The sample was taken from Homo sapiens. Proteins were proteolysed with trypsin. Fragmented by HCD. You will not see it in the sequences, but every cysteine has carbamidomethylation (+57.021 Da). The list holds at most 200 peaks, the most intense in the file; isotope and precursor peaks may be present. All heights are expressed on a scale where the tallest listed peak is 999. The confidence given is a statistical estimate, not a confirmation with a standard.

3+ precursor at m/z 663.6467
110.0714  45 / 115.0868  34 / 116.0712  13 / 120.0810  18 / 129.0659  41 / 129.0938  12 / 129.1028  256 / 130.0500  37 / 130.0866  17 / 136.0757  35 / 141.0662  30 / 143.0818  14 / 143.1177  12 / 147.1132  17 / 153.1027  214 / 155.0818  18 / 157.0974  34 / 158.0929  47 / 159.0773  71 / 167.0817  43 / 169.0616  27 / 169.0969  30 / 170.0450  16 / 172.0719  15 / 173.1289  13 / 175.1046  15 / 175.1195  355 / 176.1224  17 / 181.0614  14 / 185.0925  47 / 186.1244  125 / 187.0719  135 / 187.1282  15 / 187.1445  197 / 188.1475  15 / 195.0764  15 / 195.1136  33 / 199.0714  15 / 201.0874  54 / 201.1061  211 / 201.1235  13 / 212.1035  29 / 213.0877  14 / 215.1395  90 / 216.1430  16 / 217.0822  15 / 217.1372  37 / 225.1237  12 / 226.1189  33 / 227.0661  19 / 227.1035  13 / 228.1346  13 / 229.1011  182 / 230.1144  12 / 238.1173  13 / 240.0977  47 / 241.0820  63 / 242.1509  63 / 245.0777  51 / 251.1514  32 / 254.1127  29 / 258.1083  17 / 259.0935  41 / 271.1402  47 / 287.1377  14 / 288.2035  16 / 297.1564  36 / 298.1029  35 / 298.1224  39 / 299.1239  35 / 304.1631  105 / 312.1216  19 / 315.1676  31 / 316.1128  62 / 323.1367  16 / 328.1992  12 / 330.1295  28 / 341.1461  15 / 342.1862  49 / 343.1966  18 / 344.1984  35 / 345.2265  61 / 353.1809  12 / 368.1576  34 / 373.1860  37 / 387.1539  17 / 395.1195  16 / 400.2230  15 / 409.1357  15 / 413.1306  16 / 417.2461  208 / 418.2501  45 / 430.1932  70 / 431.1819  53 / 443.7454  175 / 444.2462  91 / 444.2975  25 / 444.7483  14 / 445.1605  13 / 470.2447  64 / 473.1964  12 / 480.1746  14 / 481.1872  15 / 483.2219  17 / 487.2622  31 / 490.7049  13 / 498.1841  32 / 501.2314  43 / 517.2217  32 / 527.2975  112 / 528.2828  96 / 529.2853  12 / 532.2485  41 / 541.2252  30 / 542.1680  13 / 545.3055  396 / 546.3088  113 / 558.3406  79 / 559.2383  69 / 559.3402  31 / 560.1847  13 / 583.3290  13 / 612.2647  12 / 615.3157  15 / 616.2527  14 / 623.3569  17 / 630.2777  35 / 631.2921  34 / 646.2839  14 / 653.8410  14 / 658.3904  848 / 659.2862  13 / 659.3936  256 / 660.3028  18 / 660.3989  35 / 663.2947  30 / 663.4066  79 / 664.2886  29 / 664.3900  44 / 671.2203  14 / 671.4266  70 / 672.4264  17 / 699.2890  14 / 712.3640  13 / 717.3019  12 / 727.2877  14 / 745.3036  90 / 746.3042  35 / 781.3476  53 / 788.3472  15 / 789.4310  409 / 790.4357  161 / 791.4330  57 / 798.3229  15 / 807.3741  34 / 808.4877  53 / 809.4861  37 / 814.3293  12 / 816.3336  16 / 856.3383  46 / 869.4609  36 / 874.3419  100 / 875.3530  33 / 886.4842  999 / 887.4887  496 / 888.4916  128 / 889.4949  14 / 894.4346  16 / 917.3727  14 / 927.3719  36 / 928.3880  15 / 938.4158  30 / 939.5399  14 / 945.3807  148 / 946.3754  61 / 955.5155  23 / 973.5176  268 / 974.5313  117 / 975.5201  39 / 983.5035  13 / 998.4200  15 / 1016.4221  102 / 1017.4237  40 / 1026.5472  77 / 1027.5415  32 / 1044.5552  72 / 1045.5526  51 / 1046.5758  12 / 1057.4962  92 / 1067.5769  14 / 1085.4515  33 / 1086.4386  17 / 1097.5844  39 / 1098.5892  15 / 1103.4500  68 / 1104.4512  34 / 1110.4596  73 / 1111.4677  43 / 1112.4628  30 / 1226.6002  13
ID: GKEDEGEEAASPMLQIQ(+0.98)R
Confidence: 99%
Monoisotopic mass: 1987.9157 Da
Share of listed intensity explained: 70%
Cleavages seen: 15 of 17
Protein's organism: Homo sapiens
Measured neutral mass: 1987.918 Da
Order not shown by the fragments: G1-K2, G6-E7
Peak assignments: 115.0868 is internal AA-CO | 141.0662 is internal AS-H2O | 143.0818 is internal AA | 157.0974 is internal SP-CO | 158.0929 is y1-NH3 | 159.0773 is internal AS | 167.0817 is internal SP-H2O | 169.0616 is internal EG-H2O | 169.0969 is b2-NH3 | 175.1195 is y1 | 176.1224 is y1 13C | 185.0925 is internal SP | 186.1244 is b2 | 187.0719 is internal EG | 187.1282 is b2 13C | 201.0874 is internal EA | 201.1061 is internal PM-CO | 212.1035 is internal AAS-H2O | 217.0822 is internal ED-CO | 227.0661 is internal ED-H2O | 229.1011 is internal PM | 230.1144 is internal AAS | 241.0820 is internal EE-H2O | 242.1509 is internal LQ | 245.0777 is internal ED | 259.0935 is internal EE | 287.1377 is y2-NH3 | 297.1564 is b3-H2O | 298.1029 is internal EGE-H2O | 304.1631 is y2 | 312.1216 is internal EEA-H2O | 315.1676 is b3 | 316.1128 is internal EGE | 330.1295 is internal EEA | 342.1862 is internal PML | 387.1539 is internal GEEA | 400.2230 is y3-NH3 | 417.2461 is y3 | 418.2501 is y3 13C | 430.1932 is b4 | 443.7454 is y7²⁺ | 444.2462 is y7²⁺ 13C | 444.7483 is y7²⁺ 13C2 | 445.1605 is internal EGEE | 470.2447 is internal PMLQ | 473.1964 is b9²⁺ | 487.2622 is y8²⁺ | 527.2975 is y4-H2O | 528.2828 is y4-NH3 | 529.2853 is y4-NH3 13C | 541.2252 is b5-H2O | 545.3055 is y4 | 546.3088 is y4 13C | 559.2383 is b5 | 583.3290 is internal PMLQI | 658.3904 is y5 | 659.3936 is y5 13C | 660.3989 is y5 13C2 | 727.2877 is b7-H2O | 745.3036 is b7 | 746.3042 is b7 13C | 789.4310 is y6 | 790.4357 is y6 13C | 791.4330 is y6 13C2 | 856.3383 is b8-H2O | 869.4609 is y7-NH3 | 874.3419 is b8 | 875.3530 is b8 13C | 886.4842 is y7 | 887.4887 is y7 13C | 888.4916 is y7 13C2 | 889.4949 is y7 13C3 | 927.3719 is b9-H2O | 945.3807 is b9 | 973.5176 is y8 | 1016.4221 is b10 | 1017.4237 is b10 13C | 1026.5472 is y9-H2O | 1027.5415 is y9-H2O 13C | 1044.5552 is y9 | 1045.5526 is y9 13C | 1085.4515 is b11-H2O | 1097.5844 is y10-H2O | 1098.5892 is y10-H2O 13C | 1103.4500 is b11 | 1104.4512 is b11 13C
Likely interfering peptide: EQQMHLNVGLR, charge 2, m/z 662.84; its peaks: 258.1083 is b2 | 288.2035 is y2 | 345.2265 is y3 | 444.2975 is y4 | 558.3406 is y5 | 671.4266 is y6 | 1067.5769 is y9